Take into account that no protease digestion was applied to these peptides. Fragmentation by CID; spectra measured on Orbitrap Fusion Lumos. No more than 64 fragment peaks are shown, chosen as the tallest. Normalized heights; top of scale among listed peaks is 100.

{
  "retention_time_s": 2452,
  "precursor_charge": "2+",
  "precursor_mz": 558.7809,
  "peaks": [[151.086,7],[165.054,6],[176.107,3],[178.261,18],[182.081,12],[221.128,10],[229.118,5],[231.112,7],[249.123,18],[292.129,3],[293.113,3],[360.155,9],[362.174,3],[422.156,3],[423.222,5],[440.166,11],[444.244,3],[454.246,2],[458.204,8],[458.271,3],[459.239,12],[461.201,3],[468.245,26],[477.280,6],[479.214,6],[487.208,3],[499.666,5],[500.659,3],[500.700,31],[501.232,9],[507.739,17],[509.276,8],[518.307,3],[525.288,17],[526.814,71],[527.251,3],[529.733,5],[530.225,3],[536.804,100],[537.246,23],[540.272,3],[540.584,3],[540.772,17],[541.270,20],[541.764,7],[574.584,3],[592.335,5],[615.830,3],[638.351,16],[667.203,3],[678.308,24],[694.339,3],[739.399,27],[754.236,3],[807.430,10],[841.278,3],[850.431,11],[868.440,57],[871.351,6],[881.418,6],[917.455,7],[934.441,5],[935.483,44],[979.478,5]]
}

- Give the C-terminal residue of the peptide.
  Y = tyrosine.

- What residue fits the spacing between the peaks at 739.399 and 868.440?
  The gap is 129.041, which matches glutamate (E), residue mass 129.043.

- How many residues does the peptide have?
  The peptide is 9 residues long.

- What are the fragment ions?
  182.081 [y1 +Y], 423.222 [y3 +LQ], 638.351 [y5 +SK], 739.399 [y6 +T], 868.440 [y7 +E], 249.123 [b2 +FT], 479.214 [b4 +ET], 694.339 [b6 +SK], 807.430 [b7 +L], 935.483 [b8 +Q], 468.245 [b8^2], 292.129 [y2-18], 293.113 [y2-17], 850.431 [y7-18], 231.112 [b2-18], 360.155 [b3-18], 461.201 [b4-18], 459.239 [b8-18^2], 221.128 [a2]

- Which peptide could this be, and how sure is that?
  {"FTETSKLQY": 0.99}

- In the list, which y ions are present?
  y1, y3, y5, y6 and y7.

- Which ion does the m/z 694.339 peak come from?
  m/z 694.339 is b6: the first 6 residues (FTETSK), charge 1+.

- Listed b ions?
  b2, b4, b6, b7 and b8.

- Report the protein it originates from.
  Cyclin-dependent kinase-like 1 (CDKL1, Q00532), residues 317 to 325.